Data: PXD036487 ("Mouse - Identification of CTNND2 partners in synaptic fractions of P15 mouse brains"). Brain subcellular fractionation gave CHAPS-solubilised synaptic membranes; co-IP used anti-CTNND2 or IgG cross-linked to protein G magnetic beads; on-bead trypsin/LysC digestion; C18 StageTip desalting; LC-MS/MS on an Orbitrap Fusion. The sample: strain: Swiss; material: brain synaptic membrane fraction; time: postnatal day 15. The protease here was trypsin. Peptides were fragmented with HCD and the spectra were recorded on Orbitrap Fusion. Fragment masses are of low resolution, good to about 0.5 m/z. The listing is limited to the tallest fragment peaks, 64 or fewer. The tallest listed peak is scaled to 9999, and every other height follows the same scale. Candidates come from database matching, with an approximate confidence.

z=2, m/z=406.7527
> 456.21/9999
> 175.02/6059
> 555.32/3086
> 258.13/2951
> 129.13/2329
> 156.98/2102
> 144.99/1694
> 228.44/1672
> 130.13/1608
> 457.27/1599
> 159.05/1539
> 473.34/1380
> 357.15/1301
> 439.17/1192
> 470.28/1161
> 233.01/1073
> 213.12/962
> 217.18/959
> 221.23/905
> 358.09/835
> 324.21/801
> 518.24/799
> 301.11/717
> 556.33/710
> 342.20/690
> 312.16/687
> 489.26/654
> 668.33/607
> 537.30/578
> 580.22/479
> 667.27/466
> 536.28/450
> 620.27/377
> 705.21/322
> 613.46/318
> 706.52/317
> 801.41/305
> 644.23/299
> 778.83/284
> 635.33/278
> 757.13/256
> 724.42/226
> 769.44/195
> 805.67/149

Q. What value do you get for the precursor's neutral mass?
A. 811.491 Da, from (m/z − 1.00728) × 2.

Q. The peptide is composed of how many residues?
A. Length: 8 residues.

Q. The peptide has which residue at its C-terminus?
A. Arginine, written R.

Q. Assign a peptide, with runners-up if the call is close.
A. SGIVPALR
Reliability: probable

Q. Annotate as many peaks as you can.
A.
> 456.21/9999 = y4
> 175.02/6059 = y1
> 555.32/3086 = y5
> 258.13/2951 = b3
> 129.13/2329 = ?
> 156.98/2102 = y1-H2O
> 144.99/1694 = b2
> 228.44/1672 = ?
> 130.13/1608 = ?
> 457.27/1599 = y4 M+1
> 159.05/1539 = ?
> 473.34/1380 = ?
> 357.15/1301 = b4
> 439.17/1192 = y4-NH3
> 470.28/1161 = ?
> 233.01/1073 = ?
> 213.12/962 = ?
> 217.18/959 = ?
> 221.23/905 = ?
> 358.09/835 = ?
> 324.21/801 = ?
> 518.24/799 = ?
> 301.11/717 = ?
> 556.33/710 = y5 M+1
> 342.20/690 = y3-NH3
> 312.16/687 = ?
> 489.26/654 = ?
> 668.33/607 = y6
> 537.30/578 = y5-H2O
> 580.22/479 = ?
> 667.27/466 = ?
> 536.28/450 = ?
> 620.27/377 = b7-H2O
> 705.21/322 = ?
> 613.46/318 = ?
> 706.52/317 = ?
> 801.41/305 = ?
> 644.23/299 = ?
> 778.83/284 = ?
> 635.33/278 = ?
> 757.13/256 = ?
> 724.42/226 = ?
> 769.44/195 = ?
> 805.67/149 = ?

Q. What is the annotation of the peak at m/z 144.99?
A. The peak at m/z 144.99 is b2: the first 2 residues (SG), charge 1+.

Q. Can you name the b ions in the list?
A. b2, b3 and b4.

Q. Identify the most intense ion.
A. mz=456.21; ion=y4; description=the last 4 residues (PALR), charge 1+